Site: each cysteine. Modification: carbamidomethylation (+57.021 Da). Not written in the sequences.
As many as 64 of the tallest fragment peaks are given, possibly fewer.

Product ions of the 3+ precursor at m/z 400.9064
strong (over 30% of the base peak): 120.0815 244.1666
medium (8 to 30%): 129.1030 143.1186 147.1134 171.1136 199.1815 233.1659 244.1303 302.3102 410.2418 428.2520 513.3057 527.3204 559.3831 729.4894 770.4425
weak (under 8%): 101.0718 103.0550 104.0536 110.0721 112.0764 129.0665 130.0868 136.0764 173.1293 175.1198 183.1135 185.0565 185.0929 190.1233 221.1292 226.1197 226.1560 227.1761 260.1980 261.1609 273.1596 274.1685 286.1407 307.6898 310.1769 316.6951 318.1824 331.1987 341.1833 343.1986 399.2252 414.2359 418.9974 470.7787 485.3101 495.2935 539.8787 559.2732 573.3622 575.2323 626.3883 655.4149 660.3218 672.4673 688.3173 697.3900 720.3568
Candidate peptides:
- FLGLDKVPSPK: 0.99
Chemical formula: C57H93N13O15
Calculated mass: 1199.6914 Da
Share of listed intensity explained: 67%
Bond coverage: 9 of 10
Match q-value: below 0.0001
Residues whose order the peaks leave open: F1-L2
Peak identities:
  120.0815 imm F
  244.1666 y2+
  233.1659 a2+
  428.2520 y4+
  129.1030 y1-H2O+
  143.1186 int. LG-CO
  527.3204 y5+
  147.1134 y1+
  770.4425 y7+
  171.1136 int. LG
  410.2418 y4-H2O+
  244.1303 int. DK
  331.1987 y3+
  130.0868 y1-NH3+
  470.7787 y9++
  261.1609 b2+
  286.1407 int. GLD
  185.0929 int. PS
  226.1560 y2-H2O+
  318.1824 b3+
  414.2359 int. GLDK
  655.4149 y6+
  399.2252 int. LGLD
  343.1986 int. DKV

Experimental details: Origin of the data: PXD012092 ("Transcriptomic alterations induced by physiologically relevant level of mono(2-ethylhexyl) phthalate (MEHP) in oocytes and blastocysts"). The biological source of the sample is Bos taurus. The sample: material: in vitro matured oocytes (pool of 200). Digestion of the proteins employed trypsin. Acquisition was done on Q Exactive.